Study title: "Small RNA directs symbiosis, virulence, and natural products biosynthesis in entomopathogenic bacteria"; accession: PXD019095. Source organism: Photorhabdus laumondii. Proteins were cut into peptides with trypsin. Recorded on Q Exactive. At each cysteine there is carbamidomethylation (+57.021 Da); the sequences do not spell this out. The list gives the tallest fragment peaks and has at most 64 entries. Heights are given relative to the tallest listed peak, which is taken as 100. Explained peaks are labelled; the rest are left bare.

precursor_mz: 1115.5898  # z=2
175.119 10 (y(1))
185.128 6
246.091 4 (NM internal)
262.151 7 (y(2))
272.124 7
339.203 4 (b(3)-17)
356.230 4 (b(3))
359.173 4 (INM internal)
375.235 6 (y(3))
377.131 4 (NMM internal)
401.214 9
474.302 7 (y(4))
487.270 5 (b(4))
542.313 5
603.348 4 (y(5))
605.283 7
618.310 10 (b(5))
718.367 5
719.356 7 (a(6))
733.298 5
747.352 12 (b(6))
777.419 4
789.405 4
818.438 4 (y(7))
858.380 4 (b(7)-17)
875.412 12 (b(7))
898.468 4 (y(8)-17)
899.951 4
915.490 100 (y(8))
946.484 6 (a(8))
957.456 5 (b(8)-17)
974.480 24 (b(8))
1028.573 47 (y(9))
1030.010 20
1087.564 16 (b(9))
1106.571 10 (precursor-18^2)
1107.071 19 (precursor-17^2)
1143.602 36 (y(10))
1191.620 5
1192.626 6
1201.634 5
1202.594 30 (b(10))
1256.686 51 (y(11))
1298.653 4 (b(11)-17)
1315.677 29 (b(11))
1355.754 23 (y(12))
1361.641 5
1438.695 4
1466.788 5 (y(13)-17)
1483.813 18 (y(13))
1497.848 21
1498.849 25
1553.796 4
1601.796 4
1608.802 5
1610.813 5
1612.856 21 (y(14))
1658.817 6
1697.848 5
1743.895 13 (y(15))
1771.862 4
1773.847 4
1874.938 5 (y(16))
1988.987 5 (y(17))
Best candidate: KINMMEQVLDIPSQEVISR 90%
Modifications: none
Calculated monoisotopic mass: 2229.1497 Da
Intensity explained: 76%
Backbone bonds with an ion: 16 of 18
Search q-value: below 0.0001
Protein: Protein QmcA (GPY51_11310, A0A6L9JKT9)
Location: 62-80
Organism: Photorhabdus laumondii
Order not shown by the fragments: K1-I2, S13-Q14
Another precursor seems to contribute: GDVLADGPSTDLGELALGQNMR (2+, m/z 1115.05): b(3) = 272.124 | y(5) = 605.283 | y(6) = 718.367 | y(7) = 789.405 | y(11) = 1201.634 | y(15) = 1601.796 | y(16) = 1658.817 | y(17) = 1773.847